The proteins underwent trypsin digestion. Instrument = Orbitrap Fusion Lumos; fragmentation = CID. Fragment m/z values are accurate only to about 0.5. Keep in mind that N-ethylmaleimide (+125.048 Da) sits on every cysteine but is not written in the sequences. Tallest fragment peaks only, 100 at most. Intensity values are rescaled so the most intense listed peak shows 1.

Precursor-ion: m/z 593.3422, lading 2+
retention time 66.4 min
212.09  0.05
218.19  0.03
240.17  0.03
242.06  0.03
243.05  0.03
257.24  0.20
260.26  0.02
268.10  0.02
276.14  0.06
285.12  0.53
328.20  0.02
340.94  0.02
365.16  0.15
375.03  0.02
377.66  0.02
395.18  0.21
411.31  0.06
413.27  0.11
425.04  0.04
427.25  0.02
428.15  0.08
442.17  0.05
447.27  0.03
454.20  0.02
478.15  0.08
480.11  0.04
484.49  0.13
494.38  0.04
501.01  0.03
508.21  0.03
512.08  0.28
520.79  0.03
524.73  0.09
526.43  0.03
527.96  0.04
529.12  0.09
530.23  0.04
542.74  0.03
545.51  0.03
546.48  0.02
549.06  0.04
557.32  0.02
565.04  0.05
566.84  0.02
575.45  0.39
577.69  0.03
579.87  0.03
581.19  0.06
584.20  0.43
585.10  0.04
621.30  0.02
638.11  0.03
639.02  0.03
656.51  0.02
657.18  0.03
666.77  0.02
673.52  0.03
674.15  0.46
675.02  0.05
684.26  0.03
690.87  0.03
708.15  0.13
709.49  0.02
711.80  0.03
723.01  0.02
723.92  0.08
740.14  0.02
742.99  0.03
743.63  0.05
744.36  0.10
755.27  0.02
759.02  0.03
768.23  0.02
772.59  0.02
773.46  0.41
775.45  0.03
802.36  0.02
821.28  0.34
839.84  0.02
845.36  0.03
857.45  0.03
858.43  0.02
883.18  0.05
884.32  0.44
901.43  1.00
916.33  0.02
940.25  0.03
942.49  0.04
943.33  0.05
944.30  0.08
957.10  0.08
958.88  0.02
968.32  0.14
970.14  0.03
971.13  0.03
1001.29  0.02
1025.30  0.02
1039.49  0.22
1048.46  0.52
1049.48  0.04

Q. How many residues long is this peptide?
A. Residue count: 10.

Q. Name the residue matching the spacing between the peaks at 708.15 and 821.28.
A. The distance between the peaks is 113.13, which fits the residue mass of leucine or isoleucine (L/I), 113.08.

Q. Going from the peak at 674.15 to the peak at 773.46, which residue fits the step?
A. It works out to 99.31, which fits valine (V) (residue mass 99.07).

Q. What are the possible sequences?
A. HFQVPVIFAK
Estimated confidence: 99%

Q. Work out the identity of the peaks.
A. 257.24: a2, 285.12: b2, 365.16: y3, 395.18: b3-H2O, 413.27: b3, 478.15: y4, 512.08: b4, 524.73: y9++, 584.20: parent-H2O++, 674.15: y6, 675.02: y6 M+1, 708.15: b6, 773.46: y7, 821.28: b7, 901.43: y8, 968.32: b8, 1039.49: b9, 1048.46: y9, 1049.48: y9 M+1

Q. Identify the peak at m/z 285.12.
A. m/z 285.12 is due to b2, that is, the first 2 residues (HF), charge 1+.